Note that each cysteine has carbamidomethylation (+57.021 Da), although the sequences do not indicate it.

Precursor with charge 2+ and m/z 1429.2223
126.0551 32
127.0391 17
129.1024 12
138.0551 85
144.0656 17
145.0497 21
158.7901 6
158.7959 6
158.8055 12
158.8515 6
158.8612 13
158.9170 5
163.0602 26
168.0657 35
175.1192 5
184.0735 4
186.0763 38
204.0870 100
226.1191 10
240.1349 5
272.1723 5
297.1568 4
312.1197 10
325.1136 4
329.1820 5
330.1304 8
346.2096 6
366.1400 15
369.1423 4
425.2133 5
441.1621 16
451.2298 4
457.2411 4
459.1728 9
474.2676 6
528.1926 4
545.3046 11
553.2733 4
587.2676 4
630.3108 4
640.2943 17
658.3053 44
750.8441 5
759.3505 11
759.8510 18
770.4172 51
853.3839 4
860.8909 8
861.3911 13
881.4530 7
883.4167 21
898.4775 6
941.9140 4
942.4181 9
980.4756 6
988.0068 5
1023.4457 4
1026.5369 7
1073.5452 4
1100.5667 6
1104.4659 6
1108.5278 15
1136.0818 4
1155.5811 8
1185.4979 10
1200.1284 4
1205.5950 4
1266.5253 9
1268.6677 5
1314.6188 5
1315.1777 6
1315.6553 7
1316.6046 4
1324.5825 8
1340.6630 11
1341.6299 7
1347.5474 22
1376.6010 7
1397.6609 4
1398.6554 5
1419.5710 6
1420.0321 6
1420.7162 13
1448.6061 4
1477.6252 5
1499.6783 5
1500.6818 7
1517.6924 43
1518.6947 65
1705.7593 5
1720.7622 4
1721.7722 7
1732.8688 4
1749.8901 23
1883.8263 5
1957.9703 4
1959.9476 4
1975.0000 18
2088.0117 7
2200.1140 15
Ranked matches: {"[Acetyl]-ADTEKAPQPQPQQQLEQQPQAQQAK": "high, 99%"}
Precursor mass error: +10.4 ppm
Matched intensity: 33%
Backbone bonds with an ion: 17 of 24
Order not fixed by the main ion series: A1-D2, P7-Q8, P19-Q20, Q23-K25
Peak labels: y1-H2O = 129.10; internal-APQ = 297.16; b3-H2O = 312.12; y3-NH3 = 329.18; b3 = 330.13; y3 = 346.21; internal-QPQA = 425.21; b4-H2O = 441.16; internal-PQPQ = 451.23; y4-NH3 = 457.24; b4 = 459.17; y4 = 474.27; y5 = 545.30; internal-PQAQQ = 553.27; b5 = 587.27; a6 = 630.31; b6-H2O = 640.29; b6 = 658.31; y7 = 770.42; y8-NH3 = 881.45; b8 = 883.42; y8 = 898.48; b9 = 980.48; y17^2+ = 988.01; y9 = 1026.54; y19^2+ = 1100.57; b10 = 1108.53; y20^2+ = 1136.08; y10 = 1155.58; y21^2+ = 1200.13; b11 = 1205.60; y11 = 1268.67; y23^2+ = 1315.18; b12-NH3 = 1316.60; y15-NH3 = 1732.87; y15 = 1749.89; y17-NH3 = 1957.97; b17 = 1959.95; y17 = 1975.00; b18 = 2088.01; y19 = 2200.11

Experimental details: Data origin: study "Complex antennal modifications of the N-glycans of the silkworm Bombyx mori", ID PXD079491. organism=Bombyx mori. Recorded for this sample: extract: HILIC glycopeptide enrichment, trypsin in-solution digest. Digestion was done with trypsin. The mass spectrometer used was Q Exactive HF, with HCD as the fragmentation method.